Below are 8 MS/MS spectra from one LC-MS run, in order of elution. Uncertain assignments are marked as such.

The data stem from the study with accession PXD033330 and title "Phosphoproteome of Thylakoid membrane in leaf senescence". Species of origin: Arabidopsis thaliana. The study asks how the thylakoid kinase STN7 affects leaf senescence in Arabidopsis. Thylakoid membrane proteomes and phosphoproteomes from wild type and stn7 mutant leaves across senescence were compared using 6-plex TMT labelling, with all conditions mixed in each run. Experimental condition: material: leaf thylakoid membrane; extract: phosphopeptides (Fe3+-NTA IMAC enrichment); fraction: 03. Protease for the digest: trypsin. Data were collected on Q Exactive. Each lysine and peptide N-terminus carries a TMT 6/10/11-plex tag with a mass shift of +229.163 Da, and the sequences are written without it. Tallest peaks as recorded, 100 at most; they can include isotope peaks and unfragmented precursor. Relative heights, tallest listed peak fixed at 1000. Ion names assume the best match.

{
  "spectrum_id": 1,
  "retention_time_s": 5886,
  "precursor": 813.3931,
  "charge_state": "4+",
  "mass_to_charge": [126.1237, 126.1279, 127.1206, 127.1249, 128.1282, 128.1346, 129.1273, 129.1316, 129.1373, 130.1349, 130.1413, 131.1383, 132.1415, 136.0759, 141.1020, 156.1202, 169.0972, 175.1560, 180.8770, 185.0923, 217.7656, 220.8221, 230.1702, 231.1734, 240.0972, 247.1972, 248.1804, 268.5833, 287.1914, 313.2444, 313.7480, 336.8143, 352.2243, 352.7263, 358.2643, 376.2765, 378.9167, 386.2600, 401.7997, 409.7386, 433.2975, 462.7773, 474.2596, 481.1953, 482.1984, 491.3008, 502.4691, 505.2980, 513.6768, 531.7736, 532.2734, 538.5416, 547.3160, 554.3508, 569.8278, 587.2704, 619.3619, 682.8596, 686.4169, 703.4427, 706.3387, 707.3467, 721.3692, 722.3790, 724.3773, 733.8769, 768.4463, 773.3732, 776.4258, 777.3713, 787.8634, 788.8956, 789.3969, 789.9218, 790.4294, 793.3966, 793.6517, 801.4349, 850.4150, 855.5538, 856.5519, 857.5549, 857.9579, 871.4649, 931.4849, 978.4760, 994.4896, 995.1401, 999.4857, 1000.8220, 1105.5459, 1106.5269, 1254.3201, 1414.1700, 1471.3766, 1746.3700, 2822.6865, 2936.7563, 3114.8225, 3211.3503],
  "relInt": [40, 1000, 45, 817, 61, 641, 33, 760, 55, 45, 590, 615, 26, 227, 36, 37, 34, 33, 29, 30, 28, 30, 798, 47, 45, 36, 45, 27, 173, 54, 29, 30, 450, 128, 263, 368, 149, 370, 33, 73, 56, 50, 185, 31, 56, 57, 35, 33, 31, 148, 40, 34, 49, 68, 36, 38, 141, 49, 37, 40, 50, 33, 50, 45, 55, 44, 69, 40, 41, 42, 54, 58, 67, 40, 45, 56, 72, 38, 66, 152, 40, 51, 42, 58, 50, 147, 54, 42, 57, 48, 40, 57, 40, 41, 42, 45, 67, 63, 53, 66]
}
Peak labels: 126.1237 = tag reporter, 126.1279 = tag reporter, 127.1206 = tag reporter, 127.1249 = tag reporter, 128.1282 = tag reporter, 128.1346 = tag reporter, 129.1273 = tag reporter, 129.1316 = tag reporter, 129.1373 = tag reporter, 130.1349 = tag reporter, 130.1413 = tag reporter, 131.1383 = tag reporter, 132.1415 = tag reporter M+1, 136.0759 = immonium Y, 141.1020 = internal PA-CO, 169.0972 = internal PA, 230.1702 = cleaved tag, 231.1734 = cleaved tag M+1, 287.1914 = b1, 352.2243 = y4²⁺, 352.7263 = y4²⁺ M+1, 358.2643 = a2, 376.2765 = y1, 386.2600 = b2, 409.7386 = y5²⁺, 462.7773 = b7²⁺, 474.2596 = y6²⁺, 531.7736 = y7²⁺, 532.2734 = y7²⁺ M+1, 554.3508 = b4, 682.8596 = b11-H3PO4²⁺, 686.4169 = y4-NH3, 703.4427 = y4, 706.3387 = y10²⁺, 768.4463 = b6, 773.3732 = b12-H2O²⁺, 787.8634 = y11²⁺, 788.8956 = precursor-H3PO4⁴⁺, 789.9218 = b13-H3PO4²⁺, 790.4294 = b13-H3PO4²⁺ M+1, 801.4349 = y5-NH3, 871.4649 = b14-H3PO4²⁺
Shortlist:
* GVPAVDRQNS(+79.97)ETLYYADDEDGNRK (very likely, 95%)
Theoretical neutral mass: 3249.5345 Da
Explained intensity: 74%
Precursor neutral mass: 3249.543 Da
Order taken from the database: P3-A4, V5-D6, Q8-L13, Y15-D17, G21-R23
Looks chimeric with: FQSEEQQQTEDELQDK [z=3] - 491.3008 = y2, 505.2980 = b2, 619.3619 = y3, 721.3692 = b4, 850.4150 = b5, 978.4760 = b6, 1106.5269 = b7

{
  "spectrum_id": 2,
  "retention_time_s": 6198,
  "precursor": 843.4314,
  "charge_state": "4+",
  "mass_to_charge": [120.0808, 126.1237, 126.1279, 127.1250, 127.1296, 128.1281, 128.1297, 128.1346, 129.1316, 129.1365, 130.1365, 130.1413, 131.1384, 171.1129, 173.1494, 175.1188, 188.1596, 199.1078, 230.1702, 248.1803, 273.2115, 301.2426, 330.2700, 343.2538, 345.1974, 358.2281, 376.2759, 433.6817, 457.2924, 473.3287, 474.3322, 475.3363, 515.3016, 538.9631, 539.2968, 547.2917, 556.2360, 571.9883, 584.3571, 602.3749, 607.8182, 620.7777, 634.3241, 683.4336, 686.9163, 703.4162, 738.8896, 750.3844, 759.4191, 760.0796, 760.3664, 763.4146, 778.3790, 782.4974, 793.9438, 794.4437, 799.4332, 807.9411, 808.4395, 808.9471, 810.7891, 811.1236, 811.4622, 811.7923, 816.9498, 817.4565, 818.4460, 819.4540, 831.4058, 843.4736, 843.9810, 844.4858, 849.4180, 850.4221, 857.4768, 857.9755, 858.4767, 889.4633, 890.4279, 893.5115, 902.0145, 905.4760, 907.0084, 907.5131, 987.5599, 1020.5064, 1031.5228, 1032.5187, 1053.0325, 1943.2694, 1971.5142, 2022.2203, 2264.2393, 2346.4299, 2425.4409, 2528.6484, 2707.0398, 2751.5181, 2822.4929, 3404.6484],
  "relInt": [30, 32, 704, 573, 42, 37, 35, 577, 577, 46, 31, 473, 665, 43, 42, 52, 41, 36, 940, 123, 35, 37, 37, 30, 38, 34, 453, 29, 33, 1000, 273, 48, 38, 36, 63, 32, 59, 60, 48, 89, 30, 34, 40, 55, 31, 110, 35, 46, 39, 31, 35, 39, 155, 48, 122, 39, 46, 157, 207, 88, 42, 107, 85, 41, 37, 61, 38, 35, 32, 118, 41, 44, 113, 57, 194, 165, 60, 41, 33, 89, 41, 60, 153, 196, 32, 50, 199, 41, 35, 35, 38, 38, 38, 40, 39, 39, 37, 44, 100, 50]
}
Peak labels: 126.1237 = tag reporter, 126.1279 = tag reporter, 127.1250 = tag reporter, 127.1296 = tag reporter, 128.1281 = tag reporter, 128.1297 = tag reporter, 128.1346 = tag reporter, 129.1316 = tag reporter, 129.1365 = tag reporter, 130.1365 = tag reporter, 130.1413 = tag reporter, 131.1384 = tag reporter, 171.1129 = internal PT-CO, 199.1078 = internal PT, 230.1702 = cleaved tag, 376.2759 = y1, 473.3287 = y2, 474.3322 = y2 M+1, 475.3363 = y2 M+2, 547.2917 = b3, 556.2360 = internal PTNQD, 584.3571 = y3-H2O, 602.3749 = y3, 634.3241 = b4, 683.4336 = internal PEKV, 703.4162 = y4, 750.3844 = a6, 760.3664 = b6-H2O, 778.3790 = b6, 782.4974 = internal PEKVV, 807.9411 = b12-H3PO4²⁺, 808.4395 = b12-H3PO4²⁺ M+1, 808.9471 = b12-H3PO4²⁺ M+2, 818.4460 = y5, 819.4540 = y5 M+1, 831.4058 = b7-H2O, 849.4180 = b7, 850.4221 = b7 M+1, 857.4768 = b13-H3PO4²⁺, 857.9755 = b13-H3PO4²⁺ M+1, 858.4767 = b13-H3PO4²⁺ M+2, 905.4760 = y6, 907.0084 = b14-H3PO4²⁺, 907.5131 = b14-H3PO4²⁺ M+1, 1020.5064 = y7, 1031.5228 = b9-H3PO4, 1032.5187 = b9-H3PO4 M+1
Shortlist:
* TSESGSALS(+79.97)PEKVVPTNQDSDTEPK (near certain, 99%)
Theoretical neutral mass: 3369.6797 Da
Explained intensity: 78%
Precursor neutral mass: 3369.696 Da
Order taken from the database: T1-E3, G5-S6, L8-Q18

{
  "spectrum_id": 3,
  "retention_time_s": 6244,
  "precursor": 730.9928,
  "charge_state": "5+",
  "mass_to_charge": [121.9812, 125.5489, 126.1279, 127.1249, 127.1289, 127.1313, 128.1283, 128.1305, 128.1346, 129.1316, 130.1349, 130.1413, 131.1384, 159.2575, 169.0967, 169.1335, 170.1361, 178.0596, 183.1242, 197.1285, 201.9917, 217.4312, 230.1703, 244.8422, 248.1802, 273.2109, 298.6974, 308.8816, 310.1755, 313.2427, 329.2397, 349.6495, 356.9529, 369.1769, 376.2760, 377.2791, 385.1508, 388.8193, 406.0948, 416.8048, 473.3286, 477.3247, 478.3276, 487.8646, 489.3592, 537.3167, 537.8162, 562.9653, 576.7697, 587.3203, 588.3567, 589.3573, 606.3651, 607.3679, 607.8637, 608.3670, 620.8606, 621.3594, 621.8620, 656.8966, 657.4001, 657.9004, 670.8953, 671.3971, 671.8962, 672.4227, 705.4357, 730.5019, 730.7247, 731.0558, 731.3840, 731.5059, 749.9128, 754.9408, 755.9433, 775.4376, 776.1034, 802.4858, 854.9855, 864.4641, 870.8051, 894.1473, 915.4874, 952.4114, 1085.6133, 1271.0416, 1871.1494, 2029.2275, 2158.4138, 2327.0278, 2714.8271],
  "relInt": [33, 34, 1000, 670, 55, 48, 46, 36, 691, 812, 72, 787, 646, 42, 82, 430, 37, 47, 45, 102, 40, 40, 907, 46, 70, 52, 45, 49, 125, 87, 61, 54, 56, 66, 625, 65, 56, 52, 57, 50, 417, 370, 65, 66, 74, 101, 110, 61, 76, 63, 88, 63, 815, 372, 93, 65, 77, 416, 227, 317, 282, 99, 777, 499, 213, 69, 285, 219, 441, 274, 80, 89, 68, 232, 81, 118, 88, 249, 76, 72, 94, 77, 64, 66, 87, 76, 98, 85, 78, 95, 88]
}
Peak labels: 126.1279 = tag reporter, 127.1249 = tag reporter, 127.1289 = tag reporter, 127.1313 = tag reporter, 128.1283 = tag reporter, 128.1305 = tag reporter, 128.1346 = tag reporter, 129.1316 = tag reporter, 130.1349 = tag reporter, 130.1413 = tag reporter, 131.1384 = tag reporter, 169.0967 = internal PA, 169.1335 = internal VP-CO, 170.1361 = internal VP-CO M+1, 197.1285 = internal VP, 230.1703 = cleaved tag, 329.2397 = b1, 369.1769 = internal PAAE, 376.2760 = y1, 377.2791 = y1 M+1, 477.3247 = y2, 478.3276 = y2 M+1, 537.3167 = b5²⁺, 537.8162 = b5²⁺ M+1, 587.3203 = b3, 588.3567 = y3-H2O, 589.3573 = y3-H2O M+1, 606.3651 = y3, 607.3679 = y3 M+1, 608.3670 = y3 M+2, 621.3594 = b7²⁺, 621.8620 = b7²⁺ M+1, 670.8953 = b8²⁺, 671.3971 = b8²⁺ M+1, 671.8962 = b8²⁺ M+2, 705.4357 = y4, 754.9408 = b10²⁺, 775.4376 = b15³⁺, 802.4858 = y5, 854.9855 = b12²⁺
Shortlist:
* VEEEKPAVPAAEEEKSS(+79.97)EAAPVETK (toss-up, 55%)
* VEEEKPAVPAAEEEKS(+79.97)SEAAPVETK (toss-up, 45%)
Precursor neutral mass: 3649.928 Da

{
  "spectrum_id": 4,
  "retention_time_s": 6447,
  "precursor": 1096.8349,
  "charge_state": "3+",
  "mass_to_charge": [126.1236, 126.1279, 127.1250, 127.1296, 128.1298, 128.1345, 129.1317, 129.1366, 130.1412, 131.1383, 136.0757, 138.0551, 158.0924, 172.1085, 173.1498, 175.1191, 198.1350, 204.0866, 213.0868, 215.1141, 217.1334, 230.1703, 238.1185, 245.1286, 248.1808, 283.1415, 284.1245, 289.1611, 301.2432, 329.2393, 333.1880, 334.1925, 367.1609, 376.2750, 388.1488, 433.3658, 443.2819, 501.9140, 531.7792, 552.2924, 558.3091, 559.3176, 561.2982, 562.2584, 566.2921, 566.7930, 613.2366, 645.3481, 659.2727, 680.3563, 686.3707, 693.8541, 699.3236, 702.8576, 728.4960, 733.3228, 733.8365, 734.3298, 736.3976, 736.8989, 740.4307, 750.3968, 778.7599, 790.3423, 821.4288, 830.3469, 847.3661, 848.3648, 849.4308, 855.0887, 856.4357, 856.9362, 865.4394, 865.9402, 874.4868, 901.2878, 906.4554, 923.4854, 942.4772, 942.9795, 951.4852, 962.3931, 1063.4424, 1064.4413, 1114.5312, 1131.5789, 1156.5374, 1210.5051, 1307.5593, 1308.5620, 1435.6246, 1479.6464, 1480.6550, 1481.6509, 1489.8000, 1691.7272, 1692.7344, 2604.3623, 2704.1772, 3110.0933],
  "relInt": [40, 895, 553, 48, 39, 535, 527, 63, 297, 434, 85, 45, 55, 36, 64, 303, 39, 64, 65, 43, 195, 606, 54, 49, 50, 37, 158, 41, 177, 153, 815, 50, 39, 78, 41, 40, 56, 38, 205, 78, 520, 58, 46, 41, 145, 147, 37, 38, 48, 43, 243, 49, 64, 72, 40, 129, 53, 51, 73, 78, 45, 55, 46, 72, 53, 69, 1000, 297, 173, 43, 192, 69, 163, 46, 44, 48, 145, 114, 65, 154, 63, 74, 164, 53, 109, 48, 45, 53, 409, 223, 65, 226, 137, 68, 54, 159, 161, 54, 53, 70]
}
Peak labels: 126.1236 = tag reporter, 126.1279 = tag reporter, 127.1250 = tag reporter, 127.1296 = tag reporter, 128.1298 = tag reporter, 128.1345 = tag reporter, 129.1317 = tag reporter, 129.1366 = tag reporter, 130.1412 = tag reporter, 131.1383 = tag reporter, 136.0757 = immonium Y, 158.0924 = y1-NH3, 175.1191 = y1, 213.0868 = internal PD, 215.1141 = y2-NH3, 217.1334 = internal PF-CO, 230.1703 = cleaved tag, 245.1286 = internal PF, 284.1245 = internal PDA, 301.2432 = a1, 329.2393 = b1, 333.1880 = y3, 334.1925 = y3 M+1, 367.1609 = y9²⁺, 443.2819 = b2, 531.7792 = b7²⁺, 558.3091 = b3, 559.3176 = b3 M+1, 562.2584 = y6, 566.2921 = b8-H3PO4²⁺, 566.7930 = b8-H3PO4²⁺ M+1, 659.2727 = y8-NH3, 686.3707 = b4, 693.8541 = b11-H3PO4²⁺, 699.3236 = b10²⁺, 733.3228 = y9, 733.8365 = b11-H2O²⁺, 734.3298 = y9 M+1, 750.3968 = b12-H3PO4²⁺, 790.3423 = y10, 830.3469 = y11-NH3, 847.3661 = y11, 848.3648 = y11 M+1, 849.4308 = b5, 856.4357 = b14-H3PO4²⁺, 856.9362 = b14-H3PO4²⁺ M+1, 906.4554 = b6, 942.4772 = b16-H3PO4²⁺, 962.3931 = y12, 1063.4424 = y13, 1064.4413 = y13 M+1, 1131.5789 = b8-H3PO4, 1210.5051 = y14, 1307.5593 = y15, 1308.5620 = y15 M+1, 1479.6464 = y17, 1480.6550 = y17 M+1, 1481.6509 = y17 M+2, 1691.7272 = y19, 1692.7344 = y19 M+1
Shortlist:
* VNDQYGRS(+79.97)PASLPDATPFTDGGGGGGGDTGR (near certain, 99%)
Theoretical neutral mass: 3287.4683 Da
Explained intensity: 83%
Precursor neutral mass: 3287.483 Da
Order taken from the database: S8-A10, S11-L12, P13-D14, A15-T16, G26-D28, T29-G30

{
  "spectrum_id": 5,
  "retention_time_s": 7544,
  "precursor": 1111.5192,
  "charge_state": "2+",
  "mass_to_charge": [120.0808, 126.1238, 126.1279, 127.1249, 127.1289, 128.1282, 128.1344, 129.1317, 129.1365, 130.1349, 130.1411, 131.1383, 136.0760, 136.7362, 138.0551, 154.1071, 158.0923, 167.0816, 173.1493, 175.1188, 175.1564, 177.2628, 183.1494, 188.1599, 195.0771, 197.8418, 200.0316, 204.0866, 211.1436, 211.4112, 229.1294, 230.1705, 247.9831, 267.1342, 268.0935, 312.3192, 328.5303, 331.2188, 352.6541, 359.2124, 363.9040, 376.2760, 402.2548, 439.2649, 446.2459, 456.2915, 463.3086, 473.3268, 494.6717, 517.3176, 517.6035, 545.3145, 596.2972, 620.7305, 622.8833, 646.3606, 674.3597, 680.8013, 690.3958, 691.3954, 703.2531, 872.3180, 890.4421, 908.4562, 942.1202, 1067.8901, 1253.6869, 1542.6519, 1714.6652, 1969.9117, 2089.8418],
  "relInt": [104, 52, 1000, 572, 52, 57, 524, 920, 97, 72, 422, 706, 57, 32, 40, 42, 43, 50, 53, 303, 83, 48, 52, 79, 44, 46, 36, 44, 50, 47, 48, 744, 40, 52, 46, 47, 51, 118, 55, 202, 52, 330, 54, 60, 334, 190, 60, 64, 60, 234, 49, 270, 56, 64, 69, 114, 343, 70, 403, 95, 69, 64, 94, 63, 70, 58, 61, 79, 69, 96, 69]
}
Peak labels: 120.0808 = immonium F, 126.1238 = tag reporter, 126.1279 = tag reporter, 127.1249 = tag reporter, 127.1289 = tag reporter, 128.1282 = tag reporter, 128.1344 = tag reporter, 129.1317 = tag reporter, 129.1365 = tag reporter, 130.1349 = tag reporter, 130.1411 = tag reporter, 131.1383 = tag reporter, 158.0923 = y1-NH3, 175.1188 = y1, 183.1494 = internal PL-CO, 211.1436 = internal PL, 229.1294 = y2-NH3, 230.1705 = cleaved tag, 331.2188 = a1, 359.2124 = b1, 439.2649 = y4-NH3, 446.2459 = b2, 456.2915 = y4, 517.3176 = a3, 545.3145 = b3, 646.3606 = a4, 674.3597 = b4, 690.3958 = y6, 691.3954 = y6 M+1, 890.4421 = b6-H2O, 908.4562 = b6
Shortlist:
* ESVEFSPS(+79.97)SASDFSPLAR (long shot, 30%)
* ESVEFSPSS(+79.97)ASDFSPLAR (long shot, 30%)
* ESVEFSPSSAS(+79.97)DFSPLAR (long shot, 20%)
* ESVEFS(+79.97)PSSASDFSPLAR (long shot, 10%)
Precursor neutral mass: 2221.024 Da

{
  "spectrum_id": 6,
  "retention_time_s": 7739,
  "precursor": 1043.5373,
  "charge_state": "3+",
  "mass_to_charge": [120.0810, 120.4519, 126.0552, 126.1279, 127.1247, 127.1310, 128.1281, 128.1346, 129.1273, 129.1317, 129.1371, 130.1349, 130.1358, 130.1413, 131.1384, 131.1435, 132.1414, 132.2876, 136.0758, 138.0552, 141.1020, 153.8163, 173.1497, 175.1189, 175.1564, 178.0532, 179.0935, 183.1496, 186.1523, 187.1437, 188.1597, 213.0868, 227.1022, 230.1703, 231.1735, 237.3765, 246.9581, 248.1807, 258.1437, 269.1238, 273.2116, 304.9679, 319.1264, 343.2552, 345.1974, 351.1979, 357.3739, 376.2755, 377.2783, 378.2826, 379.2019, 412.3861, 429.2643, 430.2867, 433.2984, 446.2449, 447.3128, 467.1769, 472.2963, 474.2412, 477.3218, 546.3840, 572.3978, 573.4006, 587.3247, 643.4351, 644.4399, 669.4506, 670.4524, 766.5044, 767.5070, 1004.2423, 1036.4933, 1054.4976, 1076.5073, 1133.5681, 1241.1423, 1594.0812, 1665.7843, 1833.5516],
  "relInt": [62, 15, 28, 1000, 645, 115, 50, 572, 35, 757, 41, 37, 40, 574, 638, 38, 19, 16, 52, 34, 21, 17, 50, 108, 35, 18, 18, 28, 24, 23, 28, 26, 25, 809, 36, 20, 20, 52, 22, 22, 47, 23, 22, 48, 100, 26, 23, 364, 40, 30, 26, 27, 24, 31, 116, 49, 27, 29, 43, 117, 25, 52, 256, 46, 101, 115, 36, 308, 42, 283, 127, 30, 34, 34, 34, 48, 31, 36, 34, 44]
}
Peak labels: 126.1279 = tag reporter, 127.1247 = tag reporter, 127.1310 = tag reporter, 128.1281 = tag reporter, 128.1346 = tag reporter, 129.1273 = tag reporter, 129.1317 = tag reporter, 129.1371 = tag reporter, 130.1349 = tag reporter, 130.1358 = tag reporter, 130.1413 = tag reporter, 131.1384 = tag reporter, 131.1435 = tag reporter, 132.1414 = tag reporter M+1, 136.0758 = immonium Y, 230.1703 = cleaved tag, 231.1735 = cleaved tag M+1, 258.1437 = internal LSG, 345.1974 = b1, 376.2755 = y1, 377.2783 = y1 M+1, 446.2449 = a2, 474.2412 = b2, 572.3978 = y3, 573.4006 = y3 M+1, 587.3247 = b3, 669.4506 = y4, 670.4524 = y4 M+1, 766.5044 = y5, 767.5070 = y5 M+1
Shortlist:
* DELTEEES(+79.97)LSGKDYLDPPPVK (long shot, 30%)
* DELTEEESLSGKDY(+79.97)LDPPPVK (long shot, 30%)
* DELT(+79.97)EEESLSGKDYLDPPPVK (long shot, 20%)
* DELTEEESLS(+79.97)GKDYLDPPPVK (long shot, 10%)
Precursor neutral mass: 3127.590 Da

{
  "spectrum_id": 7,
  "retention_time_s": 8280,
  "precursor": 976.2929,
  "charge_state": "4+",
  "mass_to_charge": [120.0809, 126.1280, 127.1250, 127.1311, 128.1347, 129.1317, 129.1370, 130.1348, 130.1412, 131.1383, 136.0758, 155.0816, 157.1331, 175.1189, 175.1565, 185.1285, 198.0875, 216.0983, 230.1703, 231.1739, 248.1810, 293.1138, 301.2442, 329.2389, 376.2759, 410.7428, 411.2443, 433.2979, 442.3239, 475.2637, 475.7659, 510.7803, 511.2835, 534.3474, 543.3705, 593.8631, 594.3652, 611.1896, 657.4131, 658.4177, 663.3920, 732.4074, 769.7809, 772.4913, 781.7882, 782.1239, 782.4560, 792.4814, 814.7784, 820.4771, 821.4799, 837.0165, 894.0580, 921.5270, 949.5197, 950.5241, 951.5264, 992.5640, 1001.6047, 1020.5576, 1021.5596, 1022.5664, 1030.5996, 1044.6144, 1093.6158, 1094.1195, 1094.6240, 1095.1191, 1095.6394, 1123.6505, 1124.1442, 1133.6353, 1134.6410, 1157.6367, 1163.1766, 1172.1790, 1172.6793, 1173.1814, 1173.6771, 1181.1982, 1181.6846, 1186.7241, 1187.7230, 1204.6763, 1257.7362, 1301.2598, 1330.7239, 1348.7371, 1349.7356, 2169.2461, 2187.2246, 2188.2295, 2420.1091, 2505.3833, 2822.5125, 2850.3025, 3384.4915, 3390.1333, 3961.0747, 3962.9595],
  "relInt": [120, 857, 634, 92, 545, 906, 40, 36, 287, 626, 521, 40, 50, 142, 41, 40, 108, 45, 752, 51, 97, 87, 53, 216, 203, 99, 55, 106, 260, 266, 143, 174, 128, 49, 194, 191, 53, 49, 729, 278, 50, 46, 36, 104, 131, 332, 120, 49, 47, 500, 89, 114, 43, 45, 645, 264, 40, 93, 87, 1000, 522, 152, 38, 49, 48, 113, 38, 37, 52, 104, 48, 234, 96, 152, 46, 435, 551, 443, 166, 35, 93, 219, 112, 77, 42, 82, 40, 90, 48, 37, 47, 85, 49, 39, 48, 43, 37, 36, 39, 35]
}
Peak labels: 126.1280 = tag reporter, 127.1250 = tag reporter, 127.1311 = tag reporter, 128.1347 = tag reporter, 129.1317 = tag reporter, 129.1370 = tag reporter, 130.1348 = tag reporter, 130.1412 = tag reporter, 131.1383 = tag reporter, 136.0758 = immonium Y, 155.0816 = internal PG, 157.1331 = internal AI-CO, 185.1285 = internal AI, 198.0875 = internal TN-H2O, 216.0983 = internal TN, 230.1703 = cleaved tag, 231.1739 = cleaved tag M+1, 293.1138 = internal YE, 301.2442 = a1, 329.2389 = b1, 376.2759 = y1, 433.2979 = y2, 442.3239 = b2, 534.3474 = y3, 543.3705 = b3, 593.8631 = y7-H3PO4²⁺, 594.3652 = y7-H3PO4²⁺ M+1, 657.4131 = b4, 658.4177 = b4 M+1, 663.3920 = y4, 732.4074 = y5-H3PO4, 772.4913 = y8-H3PO4²⁺, 792.4814 = a5, 820.4771 = b5, 821.4799 = b5 M+1, 837.0165 = y9-H3PO4²⁺, 921.5270 = a6, 949.5197 = b6, 950.5241 = b6 M+1, 951.5264 = b6 M+2, 992.5640 = a7, 1020.5576 = b7, 1021.5596 = b7 M+1, 1022.5664 = b7 M+2, 1044.6144 = y13-H3PO4²⁺, 1093.6158 = y13²⁺, 1094.1195 = y13²⁺ M+1, 1094.6240 = y13²⁺ M+2, 1095.1191 = y13²⁺ M+3, 1123.6505 = y15-H3PO4²⁺, 1124.1442 = y15-H3PO4²⁺ M+1, 1133.6353 = b8, 1134.6410 = b8 M+1, 1172.1790 = y16-H3PO4²⁺, 1172.6793 = y16-H3PO4²⁺ M+1, 1173.1814 = y16-H3PO4²⁺ M+2, 1173.6771 = y16-H3PO4²⁺ M+3, 1186.7241 = y7-H3PO4, 1187.7230 = y7-H3PO4 M+1, 1204.6763 = b9, 1330.7239 = b11-H2O, 1348.7371 = b11, 1349.7356 = b11 M+1
Shortlist:
* VLTNYEAIASGLPGTSSQIEKPKS(+79.97)ETGK (near certain, 99%)
Theoretical neutral mass: 3901.1261 Da
Explained intensity: 82%
Precursor neutral mass: 3901.142 Da
Order taken from the database: S10-G11, L12-T15, S16-S24

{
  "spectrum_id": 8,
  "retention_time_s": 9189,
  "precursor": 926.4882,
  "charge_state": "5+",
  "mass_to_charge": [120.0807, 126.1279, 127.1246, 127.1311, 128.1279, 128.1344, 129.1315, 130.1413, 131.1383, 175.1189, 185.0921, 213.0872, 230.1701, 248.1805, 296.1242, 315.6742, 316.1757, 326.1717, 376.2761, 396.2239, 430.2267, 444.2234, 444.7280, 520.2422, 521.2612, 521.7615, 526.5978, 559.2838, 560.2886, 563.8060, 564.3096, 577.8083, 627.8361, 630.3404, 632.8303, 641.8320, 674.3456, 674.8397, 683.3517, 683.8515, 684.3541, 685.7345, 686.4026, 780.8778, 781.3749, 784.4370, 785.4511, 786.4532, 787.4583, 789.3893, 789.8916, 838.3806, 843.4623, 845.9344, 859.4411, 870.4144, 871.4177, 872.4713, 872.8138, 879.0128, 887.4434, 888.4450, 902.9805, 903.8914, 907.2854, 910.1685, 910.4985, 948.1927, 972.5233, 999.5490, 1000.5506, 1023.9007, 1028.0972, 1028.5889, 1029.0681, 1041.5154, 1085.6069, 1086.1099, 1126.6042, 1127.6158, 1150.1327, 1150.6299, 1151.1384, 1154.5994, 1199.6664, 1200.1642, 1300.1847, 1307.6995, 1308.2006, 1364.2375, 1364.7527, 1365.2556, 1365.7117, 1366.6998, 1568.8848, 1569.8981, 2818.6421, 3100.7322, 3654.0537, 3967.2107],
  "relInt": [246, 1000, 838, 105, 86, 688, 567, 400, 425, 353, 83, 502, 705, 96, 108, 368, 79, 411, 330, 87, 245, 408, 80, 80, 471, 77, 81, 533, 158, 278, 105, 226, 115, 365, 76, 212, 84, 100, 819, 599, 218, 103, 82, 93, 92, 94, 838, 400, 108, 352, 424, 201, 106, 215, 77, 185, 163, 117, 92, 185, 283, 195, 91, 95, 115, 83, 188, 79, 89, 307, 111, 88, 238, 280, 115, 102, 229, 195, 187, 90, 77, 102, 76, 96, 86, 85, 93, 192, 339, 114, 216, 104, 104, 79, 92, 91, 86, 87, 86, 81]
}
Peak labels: 126.1279 = tag reporter, 127.1246 = tag reporter, 127.1311 = tag reporter, 128.1279 = tag reporter, 128.1344 = tag reporter, 129.1315 = tag reporter, 130.1413 = tag reporter, 131.1383 = tag reporter, 175.1189 = y1, 185.0921 = internal PD-CO, 213.0872 = internal PD, 230.1701 = cleaved tag, 315.6742 = b3²⁺, 316.1757 = b3²⁺ M+1, 326.1717 = internal PDL, 396.2239 = internal PGLQ, 444.2234 = b5²⁺, 444.7280 = b5²⁺ M+1, 521.2612 = b7²⁺, 521.7615 = b7²⁺ M+1, 559.2838 = y5, 560.2886 = y5 M+1, 577.8083 = b8²⁺, 630.3404 = b3, 632.8303 = b9-H2O²⁺, 641.8320 = b9²⁺, 683.3517 = b10-H3PO4²⁺, 683.8515 = b10-H3PO4²⁺ M+1, 684.3541 = b10-H3PO4²⁺ M+2, 685.7345 = y14³⁺, 784.4370 = internal PKDVD, 785.4511 = y7, 786.4532 = y7 M+1, 787.4583 = y7 M+2, 789.3893 = b12-H3PO4²⁺, 789.8916 = b12-H3PO4²⁺ M+1, 838.3806 = b12²⁺, 845.9344 = b13-H3PO4²⁺, 870.4144 = b5-NH3, 871.4177 = b5-NH3 M+1, 887.4434 = b5, 888.4450 = b5 M+1, 999.5490 = y9, 1000.5506 = y9 M+1, 1028.0972 = y14²⁺, 1041.5154 = b7, 1085.6069 = y15²⁺, 1086.1099 = y15²⁺ M+1, 1126.6042 = a8, 1127.6158 = a8 M+1, 1150.1327 = y16²⁺, 1150.6299 = y16²⁺ M+1, 1151.1384 = y16²⁺ M+2, 1154.5994 = b8, 1199.6664 = y17²⁺, 1200.1642 = y17²⁺ M+1, 1307.6995 = y19²⁺, 1308.2006 = y19²⁺ M+1, 1364.2375 = y20²⁺, 1568.8848 = y12, 1569.8981 = y12 M+1
Shortlist:
* REDQEPGLQT(+79.97)PDLILSEVEDEKPKDVDLLPASER (near certain, 99%)
Theoretical neutral mass: 4627.3878 Da
Explained intensity: 78%
Precursor neutral mass: 4627.405 Da
Order taken from the database: R1-D3, Q4-E5, P6-G7, T10-D12, S16-E17, E21-K22, P23-D25, V26-D27, P30-E33